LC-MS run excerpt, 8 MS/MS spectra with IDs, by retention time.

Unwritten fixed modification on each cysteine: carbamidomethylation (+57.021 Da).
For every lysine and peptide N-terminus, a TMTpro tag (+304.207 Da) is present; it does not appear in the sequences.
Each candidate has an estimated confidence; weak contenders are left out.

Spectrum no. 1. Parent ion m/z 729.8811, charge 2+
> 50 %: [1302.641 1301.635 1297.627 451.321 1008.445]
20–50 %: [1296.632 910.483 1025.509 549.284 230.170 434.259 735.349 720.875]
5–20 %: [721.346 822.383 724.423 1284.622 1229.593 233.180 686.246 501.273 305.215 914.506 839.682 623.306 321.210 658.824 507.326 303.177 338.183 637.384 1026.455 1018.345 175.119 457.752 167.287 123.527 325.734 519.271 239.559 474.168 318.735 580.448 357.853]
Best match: EDGESADK
Assignment confidence: good, 95%
Alternative assignments: none in contention
Modifications: only the fixed ones
Protein: Breakpoint cluster region protein (Bcr, Q6PAJ1)
Location: 988-995
Organism: Mus musculus
Observed mass: 1457.748 Da
Order not shown by the fragments: G3-E4, A6-D7
Fragment ions:
whole tag 305.215
b(1) 434.259
y(1) 451.321
b(2) 549.284
y(3) 637.384
p-H2O++ 720.875
y(4) 724.423
b(4) 735.349
b(5) 822.383
y(6) 910.483
b(7) 1008.445
y(7) 1025.509

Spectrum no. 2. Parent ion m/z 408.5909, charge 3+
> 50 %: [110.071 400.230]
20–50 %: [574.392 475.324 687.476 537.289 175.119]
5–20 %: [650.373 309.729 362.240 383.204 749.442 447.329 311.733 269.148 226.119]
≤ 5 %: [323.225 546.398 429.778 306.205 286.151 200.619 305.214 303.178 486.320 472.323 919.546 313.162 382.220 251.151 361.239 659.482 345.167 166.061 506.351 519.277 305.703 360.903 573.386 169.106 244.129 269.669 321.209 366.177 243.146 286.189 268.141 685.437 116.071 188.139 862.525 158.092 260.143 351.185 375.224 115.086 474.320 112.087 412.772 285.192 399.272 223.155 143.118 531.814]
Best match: GIVLHPQR
Assignment confidence: firm, 99%
Alternative assignments: none in contention
Modifications: only the fixed ones
Protein: Low-density lipoprotein receptor-related protein 2 (Lrp2, A2ARV4)
Location: 3327-3334
Organism: Mus musculus
Observed mass: 1222.751 Da
Order not shown by the fragments: none
Fragment ions:
immonium H 110.071
immonium R-NH3 112.087
y(1)-NH3 158.092
y(1) 175.119
y(3)++ 200.619
internal LH-CO 223.155
internal PQ 226.119
internal LH 251.151
y(4)++ 269.148
y(2)-NH3 286.151
y(2) 303.178
whole tag 305.214
b(1) 362.240
y(6)++ 375.224
y(3)-H2O 382.220
y(3)-NH3 383.204
y(3) 400.230
b(5)++ 412.772
a(2) 447.329
b(2) 475.324
y(4)-H2O 519.277
y(4) 537.289
a(3) 546.398
b(3) 574.392
y(5) 650.373
a(4) 659.482
b(4) 687.476
y(6) 749.442
y(7) 862.525

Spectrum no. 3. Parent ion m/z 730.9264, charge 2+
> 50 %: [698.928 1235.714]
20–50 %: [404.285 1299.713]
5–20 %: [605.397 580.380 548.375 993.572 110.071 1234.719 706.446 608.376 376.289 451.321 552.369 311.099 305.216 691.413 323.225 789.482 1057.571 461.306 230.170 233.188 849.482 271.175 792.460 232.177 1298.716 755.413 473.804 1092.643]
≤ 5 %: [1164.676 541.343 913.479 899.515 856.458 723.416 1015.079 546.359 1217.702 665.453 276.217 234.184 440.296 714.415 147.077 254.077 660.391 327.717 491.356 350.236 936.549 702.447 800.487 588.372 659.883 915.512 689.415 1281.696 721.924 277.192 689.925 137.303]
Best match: VGFM(ox)TGPK
Assignment confidence: firm, 99%
Alternative assignments: none in contention
Modifications: oxidation on M4
Protein: Kynurenine/alpha-aminoadipate aminotransferase, mitochondrial (Aadat, Q9WVM8)
Location: 271-278
Organism: Mus musculus
Observed mass: 1459.838 Da
Order not shown by the fragments: none
Fragment ions:
whole tag 305.216
a(1) 376.289
b(1) 404.285
y(1) 451.321
b(2) 461.306
y(2) 548.375
a(3) 580.380
y(3)-NH3 588.372
y(3) 605.397
b(3) 608.376
y(4)-NH3 689.415
b(4)-CH4SO 691.413
p-CH4SO++ 698.928
y(4) 706.446
p-H2O++ 721.924
b(4) 755.413
y(5)-CH4SO 789.482
b(5)-CH4SO 792.460
b(6)-CH4SO 849.482
b(5) 856.458
b(6) 913.479
y(6)-CH4SO 936.549
y(7)-CH4SO 993.572
y(7) 1057.571

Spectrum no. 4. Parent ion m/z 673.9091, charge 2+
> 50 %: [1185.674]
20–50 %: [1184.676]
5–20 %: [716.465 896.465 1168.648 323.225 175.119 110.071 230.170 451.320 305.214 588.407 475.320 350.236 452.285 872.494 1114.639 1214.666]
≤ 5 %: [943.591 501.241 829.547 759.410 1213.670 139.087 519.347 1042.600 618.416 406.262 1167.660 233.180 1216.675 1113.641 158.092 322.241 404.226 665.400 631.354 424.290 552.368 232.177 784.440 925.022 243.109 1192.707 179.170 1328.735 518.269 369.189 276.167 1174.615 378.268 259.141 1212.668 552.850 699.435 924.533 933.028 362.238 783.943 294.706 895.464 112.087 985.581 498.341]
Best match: GLLQLNQTR
Assignment confidence: firm, 99%
Alternative assignments: none in contention
Modifications: only the fixed ones
Protein: Trans-L-3-hydroxyproline dehydratase (L3hypdh, Q9CXA2)
Location: 288-296
Organism: Mus musculus
Observed mass: 1345.804 Da
Order not shown by the fragments: none
Fragment ions:
immonium R-NH3 112.087
y(1)-NH3 158.092
y(1) 175.119
y(2)-NH3 259.141
y(2) 276.167
whole tag 305.214
b(1) 362.238
y(3) 404.226
b(2) 475.320
y(4)-NH3 501.241
y(4) 518.269
b(3) 588.407
y(5) 631.354
p-NH3++ 665.400
b(4)-NH3 699.435
b(4) 716.465
y(6) 759.410
b(5) 829.547
y(7) 872.494
b(6) 943.591
y(8) 985.581

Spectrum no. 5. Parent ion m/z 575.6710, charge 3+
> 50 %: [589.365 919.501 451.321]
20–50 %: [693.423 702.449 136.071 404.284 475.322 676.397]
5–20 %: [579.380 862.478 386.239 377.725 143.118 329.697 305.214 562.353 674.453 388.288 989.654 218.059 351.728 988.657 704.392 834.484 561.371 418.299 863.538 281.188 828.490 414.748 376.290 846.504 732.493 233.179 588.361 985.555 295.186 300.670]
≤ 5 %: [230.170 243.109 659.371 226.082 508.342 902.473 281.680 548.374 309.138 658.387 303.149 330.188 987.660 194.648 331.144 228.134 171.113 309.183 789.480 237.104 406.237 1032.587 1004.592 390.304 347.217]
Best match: VANLCGINQK
Assignment confidence: firm, 99%
Alternative assignments: none in contention
Modifications: only the fixed ones
Observed mass: 1723.991 Da
Order not shown by the fragments: none
Fragment ions:
internal GI-CO 143.118
internal GI 171.113
internal CG 218.059
internal NL 228.134
internal NQ 243.109
y(2)-NH3++ 281.680
whole tag 305.214
internal LCG 331.144
y(3)++ 347.217
a(1) 376.290
b(1) 404.284
y(1) 451.321
b(2) 475.322
a(3) 561.371
y(2)-NH3 562.353
y(2) 579.380
b(3) 589.365
a(4) 674.453
y(3)-NH3 676.397
y(3) 693.423
b(4) 702.449
y(4)-NH3 789.480
a(5) 834.484
y(5)-NH3 846.504
b(5) 862.478
b(6)-NH3 902.473
b(6) 919.501
a(7) 1004.592
b(7) 1032.587

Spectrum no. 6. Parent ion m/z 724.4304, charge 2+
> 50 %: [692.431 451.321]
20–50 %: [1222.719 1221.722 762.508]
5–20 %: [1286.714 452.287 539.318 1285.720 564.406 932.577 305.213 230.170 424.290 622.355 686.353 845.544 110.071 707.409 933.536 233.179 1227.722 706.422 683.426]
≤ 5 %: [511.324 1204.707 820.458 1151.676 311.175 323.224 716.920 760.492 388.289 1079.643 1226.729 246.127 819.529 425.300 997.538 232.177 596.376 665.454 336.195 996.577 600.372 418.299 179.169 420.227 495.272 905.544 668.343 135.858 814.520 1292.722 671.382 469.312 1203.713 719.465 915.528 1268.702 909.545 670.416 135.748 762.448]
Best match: FSM(ox)PTLK
Assignment confidence: firm, 99%
Alternative assignments: none in contention
Modifications: oxidation on M3
Protein: AHNAK nucleoprotein (Ahnak, E9Q616)
Location: 1133-1139
Organism: Mus musculus
Observed mass: 1446.846 Da
Order not shown by the fragments: none
Fragment ions:
whole tag 305.213
a(1) 424.290
y(1) 451.321
b(1) 452.287
a(2) 511.324
b(2) 539.318
y(2) 564.406
b(3)-CH4SO 622.355
y(3) 665.454
b(3)-H2O 668.343
b(3) 686.353
p-CH4SO++ 692.431
y(4) 762.508
b(5)-CH4SO 820.458
y(5)-CH4SO 845.544
y(5) 909.545
y(6)-CH4SO 932.577
b(6)-CH4SO 933.536
y(6) 996.577
b(6) 997.538

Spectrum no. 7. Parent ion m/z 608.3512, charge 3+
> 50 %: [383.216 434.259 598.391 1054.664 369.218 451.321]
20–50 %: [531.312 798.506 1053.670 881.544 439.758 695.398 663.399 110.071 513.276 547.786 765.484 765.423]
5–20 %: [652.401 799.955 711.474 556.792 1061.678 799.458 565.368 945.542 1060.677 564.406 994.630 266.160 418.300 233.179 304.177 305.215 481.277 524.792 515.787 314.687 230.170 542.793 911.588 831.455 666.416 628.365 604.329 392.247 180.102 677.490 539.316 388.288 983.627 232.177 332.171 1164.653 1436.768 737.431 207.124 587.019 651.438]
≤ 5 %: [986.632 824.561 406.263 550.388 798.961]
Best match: EPPHLM(ox)SIFK
Assignment confidence: firm, 99%
Alternative assignments: none in contention
Modifications: oxidation on M6
Protein: Villin-1 (Vil1, Q62468)
Location: 484-493
Organism: Mus musculus
Observed mass: 1822.032 Da
Order not shown by the fragments: none
Fragment ions:
immonium H 110.071
whole tag 305.215
internal PPH 332.171
b(4)++ 383.216
a(1) 406.263
b(1) 434.259
b(5)++ 439.758
y(1) 451.321
b(6)++ 513.276
b(2) 531.312
b(7)-H2O++ 547.786
b(7)++ 556.792
p-CH4SO+++ 587.019
y(2) 598.391
b(8)-H2O++ 604.329
b(3) 628.365
y(9)-CH4SO++ 663.399
y(9)++ 695.398
y(3) 711.474
a(4) 737.431
b(4) 765.423
y(4) 798.506
y(5)-CH4SO 881.544
y(5) 945.542
y(6)-CH4SO 994.630

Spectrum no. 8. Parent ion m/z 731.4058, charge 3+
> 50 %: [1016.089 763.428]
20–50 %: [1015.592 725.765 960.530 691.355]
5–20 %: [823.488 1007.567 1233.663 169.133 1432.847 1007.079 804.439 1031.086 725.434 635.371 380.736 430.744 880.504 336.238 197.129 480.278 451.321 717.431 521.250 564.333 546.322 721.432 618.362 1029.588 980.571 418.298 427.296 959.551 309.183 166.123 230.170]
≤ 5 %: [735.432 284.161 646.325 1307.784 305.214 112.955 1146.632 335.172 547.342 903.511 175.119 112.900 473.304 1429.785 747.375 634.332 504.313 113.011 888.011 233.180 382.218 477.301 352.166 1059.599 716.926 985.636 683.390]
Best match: TASAQPVSSVGVLGLGTMGR
Assignment confidence: firm, 99%
Alternative assignments: none in contention
Modifications: only the fixed ones
Protein: Peroxisomal bifunctional enzyme (Ehhadh, Q9DBM2)
Location: 289-308
Organism: Mus musculus
Observed mass: 2191.196 Da
Order not shown by the fragments: T1-A2, P6-V7, G16-G19
Fragment ions:
y(1) 175.119
internal PVS 284.161
whole tag 305.214
b(2) 477.301
y(5) 521.250
b(3)-H2O 546.322
b(3) 564.333
y(6) 634.332
b(4) 635.371
y(7) 691.355
a(5) 735.432
b(5) 763.428
y(8) 804.439
y(9) 903.511
b(7) 959.551
y(10) 960.530
y(11) 1059.599
y(12) 1146.632
y(13) 1233.663
y(15) 1429.785

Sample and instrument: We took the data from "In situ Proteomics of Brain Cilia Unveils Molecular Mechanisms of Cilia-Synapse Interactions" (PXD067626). Sample species: Mus musculus. Proximity biotinylation with an Arl13b-TurboID knock-in mouse was used to map the proteome of primary cilia in brain and compare it with kidney cilia. Streptavidin-enriched biotinylated proteins from TurboID and control tissues were quantified by multiplexed TMTpro proteomics after high-pH fractionation. Sample details: extract: streptavidin-enriched biotinylated proteins; fraction: fraction 1. The enzyme used for digestion was trypsin. Fragmentation method: HCD.